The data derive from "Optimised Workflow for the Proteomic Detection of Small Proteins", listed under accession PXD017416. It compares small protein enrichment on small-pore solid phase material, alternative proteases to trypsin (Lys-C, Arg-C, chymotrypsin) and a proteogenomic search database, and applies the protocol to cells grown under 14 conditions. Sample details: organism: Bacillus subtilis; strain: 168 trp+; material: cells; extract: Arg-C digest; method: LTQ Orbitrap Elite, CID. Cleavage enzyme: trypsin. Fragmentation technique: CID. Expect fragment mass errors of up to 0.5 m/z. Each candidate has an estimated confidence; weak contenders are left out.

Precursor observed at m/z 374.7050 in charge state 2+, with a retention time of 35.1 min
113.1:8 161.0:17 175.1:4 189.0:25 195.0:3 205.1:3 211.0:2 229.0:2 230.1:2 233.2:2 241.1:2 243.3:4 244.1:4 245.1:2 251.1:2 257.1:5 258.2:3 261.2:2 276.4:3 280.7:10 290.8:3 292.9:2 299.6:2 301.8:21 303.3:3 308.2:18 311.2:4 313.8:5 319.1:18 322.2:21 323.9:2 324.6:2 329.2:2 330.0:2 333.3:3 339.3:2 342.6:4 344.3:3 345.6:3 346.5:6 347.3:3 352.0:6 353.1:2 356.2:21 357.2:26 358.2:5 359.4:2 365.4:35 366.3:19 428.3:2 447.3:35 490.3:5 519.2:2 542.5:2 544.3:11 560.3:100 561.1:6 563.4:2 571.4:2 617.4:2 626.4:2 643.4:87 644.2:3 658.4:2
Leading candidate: GMINKVS (high, 99%)
Modifications: none
Theoretical neutral mass: 747.3949 Da
Intensity explained: 57%
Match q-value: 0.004
Cleavage: one end was not made by the enzyme
Stretches of unproven order: G1-M2
Peaks accounted for:
205.1 → y2+
333.3 → y3+
447.3 → y4+
560.3 → y5+
280.7 → y5++
189.0 → b2+
544.3 → b5+
643.4 → b6+
322.2 → b6++
626.4 → b6-NH3+
161.0 → a2+
365.4 → precursor-H2O++
644.2 → b6+ 13C